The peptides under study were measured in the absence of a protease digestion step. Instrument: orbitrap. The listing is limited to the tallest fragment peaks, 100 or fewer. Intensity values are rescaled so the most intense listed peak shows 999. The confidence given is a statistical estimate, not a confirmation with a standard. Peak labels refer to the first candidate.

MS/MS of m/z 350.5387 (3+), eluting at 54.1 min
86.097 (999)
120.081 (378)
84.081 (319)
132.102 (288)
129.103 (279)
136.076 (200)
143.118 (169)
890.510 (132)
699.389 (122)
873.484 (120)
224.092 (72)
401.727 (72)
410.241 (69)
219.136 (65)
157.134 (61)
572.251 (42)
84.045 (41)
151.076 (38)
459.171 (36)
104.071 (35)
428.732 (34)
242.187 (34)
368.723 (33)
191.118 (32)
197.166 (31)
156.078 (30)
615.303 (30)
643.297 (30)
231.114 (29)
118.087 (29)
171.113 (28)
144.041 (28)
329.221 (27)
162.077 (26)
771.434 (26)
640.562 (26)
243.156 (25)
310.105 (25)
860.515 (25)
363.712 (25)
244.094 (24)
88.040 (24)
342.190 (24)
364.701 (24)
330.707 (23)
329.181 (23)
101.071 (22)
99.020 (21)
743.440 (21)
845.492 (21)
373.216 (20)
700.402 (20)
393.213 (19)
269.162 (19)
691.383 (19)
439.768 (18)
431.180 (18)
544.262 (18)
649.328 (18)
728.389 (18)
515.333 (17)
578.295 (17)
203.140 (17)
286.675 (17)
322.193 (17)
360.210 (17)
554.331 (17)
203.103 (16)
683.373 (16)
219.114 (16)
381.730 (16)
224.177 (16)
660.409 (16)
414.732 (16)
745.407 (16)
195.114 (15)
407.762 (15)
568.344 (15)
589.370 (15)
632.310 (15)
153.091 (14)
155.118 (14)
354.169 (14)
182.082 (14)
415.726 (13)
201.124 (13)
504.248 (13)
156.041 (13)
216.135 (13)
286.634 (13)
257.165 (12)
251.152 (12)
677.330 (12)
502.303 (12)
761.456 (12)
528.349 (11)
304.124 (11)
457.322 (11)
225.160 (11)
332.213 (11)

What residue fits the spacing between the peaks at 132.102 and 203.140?
The peaks are 71.038 apart, matching alanine (A) with residue mass 71.037.

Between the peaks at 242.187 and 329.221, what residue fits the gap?
A difference of 87.034 is observed; it matches serine (S), residue mass 87.032.

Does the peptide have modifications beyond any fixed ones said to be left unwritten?
The answer is no.

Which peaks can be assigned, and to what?
y1 +L (132.102) | y2 +A (203.140) | b2 +KL (242.187) | b3 +S (329.221) | b5²⁺ +KD (286.675) | b6 +Q (700.402) | b2-H2O (224.177) | b2-NH3 (225.160) | b5-H2O (554.331) | b6-NH3 (683.373) | b6-NH3²⁺ (342.190) | b7-NH3²⁺ (415.726) | immonium Q-NH3 (84.045) | immonium K-NH3 (84.081) | immonium L/I (86.097) | immonium D (88.040) | immonium Q (101.071) | immonium F (120.081)

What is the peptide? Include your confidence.
KLSKDQFAL
Confidence in the match: 99%

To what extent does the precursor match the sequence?
The m/z calculates to 350.5378, so the error is +2.4 ppm.

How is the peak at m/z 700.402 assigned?
What appears at m/z 700.402 is b6, namely the first 6 residues (KLSKDQ), charge 1+.

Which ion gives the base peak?
Peak at m/z 86.097, assigned immonium L/I: the immonium ion of leucine or isoleucine.